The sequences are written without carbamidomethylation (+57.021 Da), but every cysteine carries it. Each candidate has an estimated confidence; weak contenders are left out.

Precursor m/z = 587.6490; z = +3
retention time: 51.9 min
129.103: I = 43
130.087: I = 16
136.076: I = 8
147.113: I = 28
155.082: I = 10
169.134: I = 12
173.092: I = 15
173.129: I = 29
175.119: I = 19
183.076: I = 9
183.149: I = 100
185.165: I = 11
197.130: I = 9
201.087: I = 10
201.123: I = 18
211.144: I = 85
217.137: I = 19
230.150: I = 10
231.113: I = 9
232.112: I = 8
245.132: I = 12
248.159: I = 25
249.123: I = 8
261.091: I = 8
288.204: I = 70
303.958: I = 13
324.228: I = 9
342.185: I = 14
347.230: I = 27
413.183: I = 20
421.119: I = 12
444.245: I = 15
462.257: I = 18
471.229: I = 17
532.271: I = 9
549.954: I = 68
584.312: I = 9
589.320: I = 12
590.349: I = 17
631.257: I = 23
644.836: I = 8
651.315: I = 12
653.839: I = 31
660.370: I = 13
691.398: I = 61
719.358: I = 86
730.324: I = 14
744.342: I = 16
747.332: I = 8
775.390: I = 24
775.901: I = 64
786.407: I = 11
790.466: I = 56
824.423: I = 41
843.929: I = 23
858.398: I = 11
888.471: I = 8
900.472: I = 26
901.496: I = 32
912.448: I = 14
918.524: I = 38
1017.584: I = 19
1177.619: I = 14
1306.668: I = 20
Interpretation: LPLMECVQVTKDVTK
Probability correct: 99%
Could also be: -
Mods: only the fixed ones; Calculated mass: 1759.9212 Da; Precursor error: +2.2 ppm; Cleavages seen: 14 of 14; Protein's organism: Mus musculus; Neutral mass: 1759.925 Da
Ions assigned:
129.103,y1-H2O
130.087,y1-NH3
147.113,y1
173.129,int. VT-CO
183.149,a2
201.123,int. VT
211.144,b2
217.137,int. LM-CO
230.150,y2-H2O
245.132,int. LM
248.159,y2
261.091,int. ME
324.228,b3
342.185,int. PLM
347.230,y3
421.119,int. MEC
444.245,y4-H2O
462.257,y4
471.229,int. PLME
549.954,y14+++
584.312,b5
589.320,y10++
590.349,y5
631.257,int. PLMEC
644.836,y11-H2O++
653.839,y11++
691.398,y6
719.358,y12++
730.324,int. PLMECV
744.342,b6
775.901,y13++
790.466,y7
824.423,y14++
901.496,y8-NH3
918.524,y8
1017.584,y9
1177.619,y10
1306.668,y11

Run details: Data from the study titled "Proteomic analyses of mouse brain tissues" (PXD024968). Source species: Mus musculus. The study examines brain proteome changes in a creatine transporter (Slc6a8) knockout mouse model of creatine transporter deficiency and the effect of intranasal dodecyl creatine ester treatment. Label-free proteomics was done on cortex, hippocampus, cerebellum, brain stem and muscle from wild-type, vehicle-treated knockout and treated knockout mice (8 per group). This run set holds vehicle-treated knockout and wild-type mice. Cleaved with trypsin. The fragmentation method was HCD, and the measurements were made on Q Exactive HF.